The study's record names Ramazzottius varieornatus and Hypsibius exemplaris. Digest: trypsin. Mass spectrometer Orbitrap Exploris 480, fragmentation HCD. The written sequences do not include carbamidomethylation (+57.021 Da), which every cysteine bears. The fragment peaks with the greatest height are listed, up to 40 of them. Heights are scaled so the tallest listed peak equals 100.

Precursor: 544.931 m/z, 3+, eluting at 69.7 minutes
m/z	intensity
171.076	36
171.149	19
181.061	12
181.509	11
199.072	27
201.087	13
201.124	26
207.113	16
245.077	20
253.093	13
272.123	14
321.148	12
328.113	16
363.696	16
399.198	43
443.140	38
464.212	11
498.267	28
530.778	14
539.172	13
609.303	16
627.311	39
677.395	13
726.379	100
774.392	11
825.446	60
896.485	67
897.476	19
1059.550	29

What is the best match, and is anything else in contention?
1. ESEDLYAVVEVHDK - secure

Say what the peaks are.
199.072  b2-H2O
245.077  int ED
253.093  int HD
328.113  b3-H2O
363.696  y6^2
399.198  y3
443.140  b4-H2O
498.267  y4
609.303  y5-H2O
627.311  y5
726.379  y6
825.446  y7
896.485  y8
1059.550  y9

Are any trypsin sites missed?
Missed sites: 0.

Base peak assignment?
Ion: y6. m/z: 726.379. Corresponds to the last 6 residues (VEVHDK), charge 1+.

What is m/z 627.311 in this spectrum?
The ion observed at m/z 627.311 is y5. It represents the last 5 residues (EVHDK), charge 1+.

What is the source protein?
PDZ GRASP-type domain-containing protein (RvY_16586-1, A0A1D1VZ14, Ramazzottius varieornatus), residues 148 to 161.